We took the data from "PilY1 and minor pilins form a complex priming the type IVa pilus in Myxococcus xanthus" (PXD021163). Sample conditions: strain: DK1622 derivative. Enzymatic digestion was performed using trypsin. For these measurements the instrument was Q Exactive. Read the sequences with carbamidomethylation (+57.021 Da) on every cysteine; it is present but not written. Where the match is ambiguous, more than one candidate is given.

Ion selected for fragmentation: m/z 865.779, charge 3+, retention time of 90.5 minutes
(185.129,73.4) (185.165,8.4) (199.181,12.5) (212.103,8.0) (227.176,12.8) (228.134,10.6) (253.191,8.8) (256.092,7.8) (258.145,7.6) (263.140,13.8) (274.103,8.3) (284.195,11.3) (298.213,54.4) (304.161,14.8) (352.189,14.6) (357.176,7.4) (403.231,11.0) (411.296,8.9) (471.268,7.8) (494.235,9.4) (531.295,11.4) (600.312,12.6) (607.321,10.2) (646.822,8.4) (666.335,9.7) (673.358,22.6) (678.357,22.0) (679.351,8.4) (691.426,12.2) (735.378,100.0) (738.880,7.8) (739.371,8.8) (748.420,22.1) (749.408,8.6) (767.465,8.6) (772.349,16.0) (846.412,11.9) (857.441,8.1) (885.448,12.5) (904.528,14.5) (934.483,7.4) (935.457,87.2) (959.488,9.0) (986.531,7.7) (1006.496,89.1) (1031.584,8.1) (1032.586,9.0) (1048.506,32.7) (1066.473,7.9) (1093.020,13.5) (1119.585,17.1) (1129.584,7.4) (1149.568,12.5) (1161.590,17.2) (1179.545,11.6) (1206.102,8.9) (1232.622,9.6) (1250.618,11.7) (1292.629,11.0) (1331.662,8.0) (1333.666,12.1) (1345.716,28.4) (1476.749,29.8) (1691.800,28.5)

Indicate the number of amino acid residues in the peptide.
24 residues.

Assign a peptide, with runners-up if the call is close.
{"ALLLENIHPSAGEMLAAEGFQVER": "confident"}

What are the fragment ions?
b2 185.13; int LL-28 199.18; int LL 227.18; int NI 228.13; b3 298.21; y2 304.16; int LEN 357.18; y3 403.23; b4 411.30; int ENIH 494.24; y4 531.30; b13(2+) 673.36; y5 678.36; y6 735.38; b14(2+) 738.88; b7 767.47; y16(2+) 846.41; b8 904.53; y8 935.46; b19(2+) 959.49; y9 1006.50; y20(2+) 1093.02; y10 1119.59; y21(2+) 1149.57; y22(2+) 1206.10; y11-18 1232.62; y11 1250.62; b13 1345.72; b14 1476.75; y16 1691.80

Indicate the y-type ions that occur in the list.
y2, y3, y4, y5, y6, y8, y9, y10, y11, y16, y20, y21 and y22.